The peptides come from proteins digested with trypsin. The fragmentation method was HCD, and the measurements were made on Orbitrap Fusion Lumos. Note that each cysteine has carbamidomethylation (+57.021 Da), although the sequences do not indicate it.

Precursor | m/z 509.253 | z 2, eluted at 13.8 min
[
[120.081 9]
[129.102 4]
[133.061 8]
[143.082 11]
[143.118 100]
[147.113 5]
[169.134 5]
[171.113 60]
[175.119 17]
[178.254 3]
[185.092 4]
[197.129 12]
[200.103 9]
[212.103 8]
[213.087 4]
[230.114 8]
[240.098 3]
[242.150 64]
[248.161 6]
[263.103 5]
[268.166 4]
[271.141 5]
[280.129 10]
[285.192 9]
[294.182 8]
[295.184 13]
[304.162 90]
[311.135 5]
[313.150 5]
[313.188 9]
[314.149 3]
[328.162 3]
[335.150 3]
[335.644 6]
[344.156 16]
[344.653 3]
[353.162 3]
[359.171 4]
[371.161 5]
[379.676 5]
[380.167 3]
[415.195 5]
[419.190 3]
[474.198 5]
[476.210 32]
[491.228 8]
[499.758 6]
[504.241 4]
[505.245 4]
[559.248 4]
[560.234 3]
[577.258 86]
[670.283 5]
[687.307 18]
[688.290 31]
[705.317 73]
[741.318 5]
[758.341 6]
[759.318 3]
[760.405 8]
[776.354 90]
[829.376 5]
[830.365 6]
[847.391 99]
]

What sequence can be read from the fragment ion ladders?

The precursor, m/z 509.253 with charge state 2+, has neutral mass 1016.491 Da.

Reading the y ions from the C-terminus, with water plus a proton (19.018) as the start:
y1 175.119: +156.101 = R
y2 304.162: +129.043 = E
y3 419.190: +115.028 = D
y4 476.210: +57.020 = G
y5 577.258: +101.048 = T
y6 705.317: +128.059 = Q
y7 776.354: +71.037 = A
y8 847.391: +71.037 = A
Last y ion to whole peptide (MH+): 170.11 = a gap (could be A + V, or G + L/I, in either order)

b series, N-terminal residue first, counted from a proton (1.007):
b2 171.113: +170.106 = a gap (could be A + V, or G + L/I, in either order)
b3 242.150: +71.037 = A
b4 313.188: +71.038 = A

These steps get as far as <170.106>AAQTGDER, leaving the gaps open.

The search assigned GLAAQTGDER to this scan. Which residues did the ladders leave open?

GL accounts for the 170.106 gap (calc. 170.106).
Its calculated mass is 1016.489 Da, and the precursor gives 1016.491.

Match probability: 99%
Ion assignments:
- 175.119: y1
- 304.162: y2
- 419.190: y3
- 476.210: y4
- 577.258: y5
- 705.317: y6
- 353.162: y6++
- 776.354: y7
- 847.391: y8
- 171.113: b2
- 242.150: b3
- 313.188: b4
- 559.248: y5-H2O
- 560.234: y5-NH3
- 280.129: y5-H2O++
- 687.307: y6-H2O
- 688.290: y6-NH3
- 344.156: y6-H2O++
- 344.653: y6-NH3++
- 758.341: y7-H2O
- 379.676: y7-H2O++
- 380.167: y7-NH3++
- 829.376: y8-H2O
- 830.365: y8-NH3
- 415.195: y8-H2O++
- 143.118: a2
- 285.192: a4
- 143.082: int(AA)
- 200.103: int(AQ)
- 212.103: int(QT-H2O)
- 230.114: int(QT)
- 271.141: int(AAQ)